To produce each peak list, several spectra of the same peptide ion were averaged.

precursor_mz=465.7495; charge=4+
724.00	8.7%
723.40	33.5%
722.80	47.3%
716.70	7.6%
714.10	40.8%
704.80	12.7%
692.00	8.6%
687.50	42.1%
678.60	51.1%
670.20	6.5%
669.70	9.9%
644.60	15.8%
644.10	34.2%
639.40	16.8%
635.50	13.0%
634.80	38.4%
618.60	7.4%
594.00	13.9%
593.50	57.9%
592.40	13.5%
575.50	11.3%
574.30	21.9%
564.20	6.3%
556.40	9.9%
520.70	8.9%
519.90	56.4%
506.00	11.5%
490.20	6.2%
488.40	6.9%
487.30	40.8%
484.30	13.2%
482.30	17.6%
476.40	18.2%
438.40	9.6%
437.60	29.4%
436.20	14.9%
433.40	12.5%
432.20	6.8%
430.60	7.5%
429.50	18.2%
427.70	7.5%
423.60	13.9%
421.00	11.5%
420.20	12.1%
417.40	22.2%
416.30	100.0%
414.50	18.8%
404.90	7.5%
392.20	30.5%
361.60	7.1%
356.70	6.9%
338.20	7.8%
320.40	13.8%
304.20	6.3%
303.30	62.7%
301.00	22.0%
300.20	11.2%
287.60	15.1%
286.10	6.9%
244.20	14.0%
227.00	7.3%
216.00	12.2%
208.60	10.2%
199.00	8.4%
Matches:
1. SRGYKFDIAFTSALQR - 0.99
Modified residues: none; Molecular formula: C84H130N24O24; Monoisotopic mass: 1858.9690 Da; Cleavages seen: 9 of 15; Taxon: Schizosaccharomyces pombe; Stretches of unproven order: S1-K5, F6-D7, Q15-R16
Peak labels:
303.30 y2
416.30 y3
208.60 y3 2+
487.30 y4
574.30 y5
338.20 y6 2+
634.80 y11 2+
592.40 b5
427.70 b7 2+
484.30 b8 2+
519.90 b9 2+
593.50 b10 2+
644.10 b11 2+
687.50 b12 2+
722.80 b13 2+
286.10 y2-NH3
436.20 a4
244.20 b2 or y4 2+
417.40 y3 iso1
488.40 y4 iso1

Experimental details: The biological source of the sample is Schizosaccharomyces pombe. Fragment ions were generated by CID. Fragments were measured at unit resolution, so match them within 0.5 m/z.